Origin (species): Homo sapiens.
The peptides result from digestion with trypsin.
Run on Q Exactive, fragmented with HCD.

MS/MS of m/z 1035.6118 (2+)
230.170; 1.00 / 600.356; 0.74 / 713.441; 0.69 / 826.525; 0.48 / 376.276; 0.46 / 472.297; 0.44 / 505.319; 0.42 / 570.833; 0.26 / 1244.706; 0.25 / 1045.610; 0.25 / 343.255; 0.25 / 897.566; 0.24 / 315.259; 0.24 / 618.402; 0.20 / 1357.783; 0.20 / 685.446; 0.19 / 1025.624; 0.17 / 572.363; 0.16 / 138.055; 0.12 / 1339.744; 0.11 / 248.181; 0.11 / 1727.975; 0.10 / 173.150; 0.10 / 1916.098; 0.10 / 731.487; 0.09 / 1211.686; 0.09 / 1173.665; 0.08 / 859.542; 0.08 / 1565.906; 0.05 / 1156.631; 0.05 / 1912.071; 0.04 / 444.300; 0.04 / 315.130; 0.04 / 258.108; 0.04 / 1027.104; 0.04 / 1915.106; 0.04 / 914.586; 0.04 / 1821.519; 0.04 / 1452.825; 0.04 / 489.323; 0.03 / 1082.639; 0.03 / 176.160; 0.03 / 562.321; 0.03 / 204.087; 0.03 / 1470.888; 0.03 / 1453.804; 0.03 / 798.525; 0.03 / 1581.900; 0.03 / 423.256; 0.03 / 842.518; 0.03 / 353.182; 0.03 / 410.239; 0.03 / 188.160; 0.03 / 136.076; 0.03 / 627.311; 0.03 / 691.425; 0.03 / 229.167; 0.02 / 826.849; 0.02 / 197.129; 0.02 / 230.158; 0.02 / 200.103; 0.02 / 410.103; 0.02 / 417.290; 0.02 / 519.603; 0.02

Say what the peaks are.
376.276 y1 +K[TMT6plex], 505.319 y2 +E, 618.402 y3 +I, 731.487 y4 +L, 859.542 y5 +Q, 1045.610 y7 +GE, 1173.665 y8 +Q, 1244.706 y9 +A, 1357.783 y10 +I, 1727.975 y13 +EQI, 343.255 b1 +[TMT6plex]-I, 472.297 b2 +E, 600.356 b3 +Q, 713.441 b4 +I, 826.525 b5 +I, 897.566 b6 +A, 1025.624 b7 +Q, 1082.639 b8 +G, 1211.686 b9 +E, 1339.744 b10 +Q, 1452.825 b11 +L, 1565.906 b12 +I, 842.518 y5-NH3, 1581.900 y12-NH3, 315.259 a1, 444.300 a2, 572.363 a3, 685.446 a4, 798.525 a5, 1027.104 precursor-NH3^2, 200.103 internal AQ, 258.108 internal EQ, 315.130 internal QGE, 230.170 cleaved tag

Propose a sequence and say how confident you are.
[TMT6plex]-IEQIIAQGEQLIEK[TMT6plex]
Assignment confidence: 0.99
Alternatives: nothing close

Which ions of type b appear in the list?
b1, b2, b3, b4, b5, b6, b7, b8, b9, b10, b11 and b12.